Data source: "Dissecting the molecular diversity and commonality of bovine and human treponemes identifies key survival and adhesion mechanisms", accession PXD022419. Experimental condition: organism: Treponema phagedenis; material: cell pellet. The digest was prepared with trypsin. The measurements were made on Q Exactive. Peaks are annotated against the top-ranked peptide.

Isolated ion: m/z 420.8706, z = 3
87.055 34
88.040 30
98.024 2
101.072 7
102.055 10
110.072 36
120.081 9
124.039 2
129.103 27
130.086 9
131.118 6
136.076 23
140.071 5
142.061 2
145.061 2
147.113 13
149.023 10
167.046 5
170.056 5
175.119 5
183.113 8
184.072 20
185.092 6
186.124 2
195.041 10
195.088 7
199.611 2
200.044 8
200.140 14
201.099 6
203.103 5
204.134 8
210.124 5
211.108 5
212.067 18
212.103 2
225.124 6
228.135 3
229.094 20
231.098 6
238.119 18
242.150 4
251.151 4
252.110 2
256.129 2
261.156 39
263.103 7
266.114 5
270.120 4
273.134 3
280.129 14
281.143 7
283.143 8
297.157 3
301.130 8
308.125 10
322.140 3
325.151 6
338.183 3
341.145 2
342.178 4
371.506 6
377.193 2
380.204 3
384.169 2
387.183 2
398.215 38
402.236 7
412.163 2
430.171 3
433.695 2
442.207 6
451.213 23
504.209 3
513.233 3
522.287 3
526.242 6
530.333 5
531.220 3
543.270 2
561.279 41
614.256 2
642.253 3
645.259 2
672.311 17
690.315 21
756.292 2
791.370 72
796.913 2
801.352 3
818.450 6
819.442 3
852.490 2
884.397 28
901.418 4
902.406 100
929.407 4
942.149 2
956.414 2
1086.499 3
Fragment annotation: y1 +K 147.11, y2 +G 204.13, y3 +G 261.16, y4 +H 398.22, y4^2 199.61, y5 +Y 561.28, y5^2 281.14, y6 +E 690.32, y7 +T 791.37, b2 +NN 229.09, b3 +I 342.18, y1-H2O 129.10, y1-NH3 130.09, y2-H2O 186.12, y4-H2O 380.20, y6-H2O 672.31, y7-H2O^2 387.18, y8-H2O 901.42, y8-NH3 902.41, y8-H2O^2 451.21, b2-NH3 212.07, b3-NH3 325.15, a1 87.06, a2 201.10, internal HG 195.09, internal NI-CO 200.14, internal TE-CO 203.10, internal NI 228.14, internal TE 231.10, internal IQ 242.15, internal HGG 252.11, internal YH-CO 273.13, internal YH 301.13, internal EYH-H2O 412.16, internal EYH 430.17, internal TEYH 531.22, imm(Q) 101.07, imm(E) 102.06, imm(H) 110.07, imm(Y) 136.08
Shortlist: {"NNIQTEYHGGK": "high"}
Monoisotopic mass: 1259.5895 Da | Error: +0.4 ppm | Share of listed intensity explained: 65% | Bond coverage: 9 of 10 | Residues the ladder does not order: none